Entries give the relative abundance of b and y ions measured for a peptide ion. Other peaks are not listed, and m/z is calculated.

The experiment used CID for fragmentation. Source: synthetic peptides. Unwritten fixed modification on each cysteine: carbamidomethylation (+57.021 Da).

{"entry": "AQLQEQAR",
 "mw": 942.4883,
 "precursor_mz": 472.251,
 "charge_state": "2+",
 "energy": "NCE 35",
 "ms2": [[175.1190, 34, "y(1)"], [200.1030, 51, "b(2)"], [246.1561, 15, "y(2)"], [252.1323, 3, "y(4) 2+"], [313.1870, 26, "b(3)"], [372.7036, 13, "y(6) 2+"], [374.2146, 22, "y(3)"], [436.7329, 20, "y(7) 2+"], [441.2456, 53, "b(4)"], [503.2572, 33, "y(4)"], [570.2882, 16, "b(5)"], [631.3158, 51, "y(5)"], [698.3468, 10, "b(6)"], [744.3999, 100, "y(6)"], [769.3839, 16, "b(7)"], [872.4584, 6, "y(7)"]]}

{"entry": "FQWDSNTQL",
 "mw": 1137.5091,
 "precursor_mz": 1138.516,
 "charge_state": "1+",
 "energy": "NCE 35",
 "ms2": [[361.2082, 1, "y(3)"], [462.2136, 3, "b(3)"], [475.2511, 2, "y(4)"], [562.2831, 12, "y(5)"], [577.2405, 13, "b(4)"], [664.2725, 16, "b(5)"], [677.3101, 15, "y(6)"], [778.3155, 22, "b(6)"], [863.3893, 74, "y(7)"], [879.3632, 51, "b(7)"], [991.4479, 4, "y(8)"], [1007.4218, 100, "b(8)"]]}

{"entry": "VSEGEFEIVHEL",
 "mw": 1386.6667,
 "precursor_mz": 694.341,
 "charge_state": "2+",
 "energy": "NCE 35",
 "ms2": [[261.1445, 3, "y(2)"], [316.1503, 5, "b(3)"], [370.2029, 1, "y(6) 2+"], [373.1718, 4, "b(4)"], [398.2034, 80, "y(3)"], [443.7371, 1, "y(7) 2+"], [497.2718, 55, "y(4)"], [502.2144, 18, "b(5)"], [508.2584, 1, "y(8) 2+"], [564.2720, 6, "b(10) 2+"], [601.2904, 39, "y(10) 2+"], [610.3559, 85, "y(5)"], [628.7933, 59, "b(11) 2+"], [644.8064, 32, "y(11) 2+"], [649.2828, 19, "b(6)"], [739.3985, 60, "y(6)"], [778.3254, 28, "b(7)"], [886.4669, 100, "y(7)"], [891.4094, 32, "b(8)"], [990.4778, 43, "b(9)"], [1015.5095, 18, "y(8)"], [1072.5310, 58, "y(9)"], [1127.5367, 18, "b(10)"], [1201.5735, 28, "y(10)"], [1256.5793, 2, "b(11)"], [1288.6056, 11, "y(11)"]]}

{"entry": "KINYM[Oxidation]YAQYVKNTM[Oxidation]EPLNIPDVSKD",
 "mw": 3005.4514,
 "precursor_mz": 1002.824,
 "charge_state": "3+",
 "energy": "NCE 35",
 "ms2": [[282.1372, 1, "y(5) 2+"], [349.1718, 13, "y(3)"], [356.2292, 1, "b(3)"], [387.2056, 1, "y(7) 2+"], [415.1993, 6, "b(6) 2+"], [448.2402, 19, "y(4)"], [500.7691, 3, "y(9) 2+"], [519.2925, 5, "b(4)"], [549.2955, 8, "y(10) 2+"], [563.2672, 5, "y(5)"], [596.2788, 3, "b(9) 2+"], [660.3199, 83, "y(6)"], [666.3279, 5, "b(5)"], [687.3345, 7, "y(12) 2+"], [709.8605, 6, "b(11) 2+"], [766.8820, 11, "b(12) 2+"], [773.4039, 26, "y(7)"], [794.8798, 8, "y(14) 2+"], [817.4058, 10, "b(13) 2+"], [829.3913, 16, "b(6)"], [858.9273, 26, "y(15) 2+"], [887.4469, 33, "y(8)"], [890.9235, 14, "b(14) 2+"], [900.4284, 21, "b(7)"], [908.4615, 17, "y(16) 2+"], [955.4448, 32, "b(15) 2+"], [989.9932, 6, "y(17) 2+"], [1003.9712, 1, "b(16) 2+"], [1028.4869, 14, "b(8)"], [1089.5410, 7, "y(19) 2+"], [1097.5837, 56, "y(10)"], [1117.5347, 16, "b(18) 2+"], [1171.0726, 12, "y(20) 2+"], [1174.0767, 100, "b(19) 2+"], [1191.5503, 14, "b(9)"], [1226.6263, 21, "y(11)"], [1244.5903, 4, "y(21) 2+"], [1280.1166, 14, "b(21) 2+"], [1290.6188, 49, "b(10)"], [1326.1221, 8, "y(22) 2+"], [1329.6508, 23, "b(22) 2+"], [1373.1667, 19, "b(23) 2+"], [1373.6617, 22, "y(12)"], [1418.7137, 5, "b(11)"], [1439.6855, 24, "y(24) 2+"], [1474.7094, 9, "y(13)"], [1588.7523, 9, "y(14)"], [1633.8043, 1, "b(13)"], [1716.8473, 4, "y(15)"], [1815.9156, 1, "y(16)"], [1909.8823, 1, "b(15)"]]}

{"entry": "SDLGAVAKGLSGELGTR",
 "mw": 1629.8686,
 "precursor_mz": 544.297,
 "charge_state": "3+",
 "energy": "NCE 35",
 "ms2": [[167.0977, 1, "y(3) 2+"], [175.1190, 3, "y(1)"], [203.0663, 8, "b(2)"], [223.6397, 1, "y(4) 2+"], [276.1666, 8, "y(2)"], [288.1610, 3, "y(5) 2+"], [316.1503, 14, "b(3)"], [333.1881, 65, "y(3)"], [360.1878, 23, "y(7) 2+"], [371.7083, 3, "b(8) 2+"], [373.1718, 7, "b(4)"], [400.2191, 2, "b(9) 2+"], [416.7298, 5, "y(8) 2+"], [444.2089, 27, "b(5)"], [445.2405, 9, "y(9) 2+"], [446.2722, 31, "y(4)"], [456.7611, 38, "b(10) 2+"], [500.2771, 25, "b(11) 2+"], [509.2880, 9, "y(10) 2+"], [528.7878, 8, "b(12) 2+"], [543.2773, 1, "b(6)"], [575.3148, 10, "y(5)"], [593.3091, 28, "b(13) 2+"], [594.3408, 52, "y(12) 2+"], [614.3144, 8, "b(7)"], [629.8593, 20, "y(13) 2+"], [632.3362, 37, "y(6)"], [649.8512, 100, "b(14) 2+"], [658.3701, 71, "y(14) 2+"], [678.3619, 13, "b(15) 2+"], [714.9121, 66, "y(15) 2+"], [719.3682, 47, "y(7)"], [728.8857, 3, "b(16) 2+"], [742.4094, 6, "b(8)"], [772.4255, 2, "y(16) 2+"], [799.4308, 7, "b(9)"], [832.4523, 1, "y(8)"], [889.4738, 11, "y(9)"], [912.5149, 13, "b(10)"], [999.5469, 3, "b(11)"], [1017.5687, 1, "y(10)"], [1056.5684, 1, "b(12)"], [1088.6058, 1, "y(11)"], [1185.6110, 2, "b(13)"], [1187.6743, 1, "y(12)"], [1258.7114, 1, "y(13)"]]}

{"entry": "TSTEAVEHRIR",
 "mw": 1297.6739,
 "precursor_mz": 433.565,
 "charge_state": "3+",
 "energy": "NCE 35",
 "ms2": [[144.6051, 1, "y(2) 2+"], [175.1190, 2, "y(1)"], [189.0870, 12, "b(2)"], [222.6557, 1, "y(3) 2+"], [288.2030, 1, "y(2)"], [290.1347, 1, "b(3)"], [291.1852, 10, "y(4) 2+"], [355.7065, 3, "y(5) 2+"], [405.2407, 6, "y(6) 2+"], [419.1772, 2, "b(4)"], [440.7592, 17, "y(7) 2+"], [444.3041, 1, "y(3)"], [490.2144, 1, "b(5)"], [505.2805, 29, "y(8) 2+"], [506.2463, 3, "b(9) 2+"], [555.8044, 100, "y(9) 2+"], [562.7884, 2, "b(10) 2+"], [581.3630, 7, "y(4)"], [589.2828, 1, "b(6)"], [599.3204, 15, "y(10) 2+"], [710.4056, 1, "y(5)"], [718.3254, 1, "b(7)"], [855.3843, 1, "b(8)"], [880.5112, 1, "y(7)"], [1009.5538, 1, "y(8)"], [1011.4854, 1, "b(9)"]]}

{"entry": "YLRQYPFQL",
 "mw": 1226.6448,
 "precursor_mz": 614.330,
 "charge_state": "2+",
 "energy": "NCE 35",
 "ms2": [[260.1605, 10, "y(2)"], [277.1547, 3, "b(2)"], [281.1608, 1, "b(4) 2+"], [362.6925, 1, "b(5) 2+"], [407.2289, 3, "y(3)"], [411.2189, 3, "b(6) 2+"], [433.2558, 5, "b(3)"], [476.2560, 2, "y(7) 2+"], [484.7531, 10, "b(7) 2+"], [504.2816, 54, "y(4)"], [532.7980, 1, "y(8) 2+"], [548.7823, 100, "b(8) 2+"], [561.3143, 6, "b(4)"], [667.3450, 5, "y(5)"], [724.3777, 71, "b(5)"], [795.4036, 2, "y(6)"], [821.4304, 4, "b(6)"], [951.5047, 9, "y(7)"], [968.4988, 29, "b(7)"], [1064.5887, 1, "y(8)"], [1096.5575, 2, "b(8)"]]}

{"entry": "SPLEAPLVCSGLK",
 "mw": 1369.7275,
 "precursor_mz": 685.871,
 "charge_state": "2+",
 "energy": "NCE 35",
 "ms2": [[260.1969, 1, "y(2)"], [298.1761, 6, "b(3)"], [317.2183, 1, "y(3)"], [332.1783, 1, "y(6) 2+"], [404.2504, 2, "y(4)"], [427.2187, 16, "b(4)"], [437.2468, 1, "y(8) 2+"], [472.7653, 4, "y(9) 2+"], [498.2558, 33, "b(5)"], [537.2866, 1, "y(10) 2+"], [564.2810, 9, "y(5)"], [593.8287, 6, "y(11) 2+"], [595.3086, 1, "b(6)"], [642.3550, 7, "y(12) 2+"], [663.3494, 5, "y(6)"], [708.3926, 2, "b(7)"], [776.4335, 2, "y(7)"], [807.4611, 6, "b(8)"], [873.4863, 100, "y(8)"], [944.5234, 43, "y(9)"], [967.4918, 2, "b(9)"], [1054.5238, 1, "b(10)"], [1073.5659, 19, "y(10)"], [1111.5452, 1, "b(11)"], [1186.6500, 6, "y(11)"], [1224.6293, 2, "b(12)"], [1283.7028, 1, "y(12)"]]}